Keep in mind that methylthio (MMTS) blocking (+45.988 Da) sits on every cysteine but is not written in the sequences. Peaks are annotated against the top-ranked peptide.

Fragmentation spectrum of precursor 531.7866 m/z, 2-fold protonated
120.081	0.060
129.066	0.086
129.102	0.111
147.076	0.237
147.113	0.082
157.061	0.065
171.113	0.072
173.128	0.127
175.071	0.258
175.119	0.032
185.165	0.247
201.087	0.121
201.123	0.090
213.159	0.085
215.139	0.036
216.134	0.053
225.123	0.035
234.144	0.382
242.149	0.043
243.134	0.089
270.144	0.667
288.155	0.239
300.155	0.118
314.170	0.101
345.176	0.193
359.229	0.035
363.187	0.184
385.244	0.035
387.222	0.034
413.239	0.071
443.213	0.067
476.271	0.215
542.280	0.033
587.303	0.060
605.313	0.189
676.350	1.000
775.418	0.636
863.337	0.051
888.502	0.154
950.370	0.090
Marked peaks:
147.113	y1 +K
234.144	y2 +S
363.187	y3 +E
476.271	y4 +I
605.313	y5 +E
676.350	y6 +A
775.418	y7 +V
888.502	y8 +L
175.071	b2 +SS
288.155	b3 +L
387.222	b4 +V
587.303	b6 +AE
129.102	y1-18
216.134	y2-18
345.176	y3-18
157.061	b2-18
270.144	b3-18
147.076	a2
359.229	a4
171.113	internal-VA
173.128	internal-SL-28
185.165	internal-LV-28
201.087	internal-AE
201.123	internal-SL
213.159	internal-LV
215.139	internal-EI-28
225.123	internal-EI-18
243.134	internal-EI
300.155	internal-VAE
314.170	internal-AEI
413.239	internal-LVAE
443.213	internal-AEIE
Best match: SSLVAEIESK
Confidence: 99%
PTMs: none | Formula: C45H79N11O18 | Intensity explained: 93% | Residues the ladder does not order: none

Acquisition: The sample was obtained from Marchantia polymorpha. Proteins were proteolysed with trypsin. Tandem mass spectra were obtained on Orbitrap Exploris 480 by means of HCD fragmentation.